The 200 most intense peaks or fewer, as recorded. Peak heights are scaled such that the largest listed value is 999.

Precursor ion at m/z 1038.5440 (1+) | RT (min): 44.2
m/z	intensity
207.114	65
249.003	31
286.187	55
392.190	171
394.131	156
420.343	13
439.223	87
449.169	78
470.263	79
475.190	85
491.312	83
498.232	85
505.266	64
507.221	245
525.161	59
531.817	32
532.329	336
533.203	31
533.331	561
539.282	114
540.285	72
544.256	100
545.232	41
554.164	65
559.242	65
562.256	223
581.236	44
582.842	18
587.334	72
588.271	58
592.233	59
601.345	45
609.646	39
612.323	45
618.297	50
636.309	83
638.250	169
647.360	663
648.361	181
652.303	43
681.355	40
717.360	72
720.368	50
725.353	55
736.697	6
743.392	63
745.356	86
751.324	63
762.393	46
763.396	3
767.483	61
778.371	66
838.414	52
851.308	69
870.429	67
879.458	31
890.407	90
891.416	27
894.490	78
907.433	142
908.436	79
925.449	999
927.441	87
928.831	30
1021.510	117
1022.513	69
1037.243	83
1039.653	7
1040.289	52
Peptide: LYDDMIRL, probability 99%
Molecular formula: C46H75N11O14S
Precursor mass error: +14.6 ppm
Protein's organism: Homo sapiens
Order not fixed by the main ion series: none
Peak labels: {"925.449": "y7", "647.360": "y5", "532.329": "y4", "507.221": "b4", "648.361": "y5 M+1", "392.190": "b3", "638.250": "b5", "394.131": "internal YDD", "907.433": "b7", "1021.510": "precursor-NH3", "890.407": "b7-NH3", "745.356": "y6-NH3", "475.190": "internal DDMI", "908.436": "b7 M+1", "1022.513": "precursor-NH3 M+1", "751.324": "b6", "525.161": "internal YDDM", "762.393": "y6", "891.416": "b7-NH3 M+1", "763.396": "y6 M+1"}

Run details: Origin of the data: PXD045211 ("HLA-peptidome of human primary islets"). Origin (species): Homo sapiens. Experimental condition: material: pancreatic islets; clinical group: non-diabetic donor; treatment: none (untreated); extract: HLA class I-bound peptides (W6/32 immunoprecipitation). A protease was not used on the sample before the peptides were measured. Recorded on timsTOF SCP.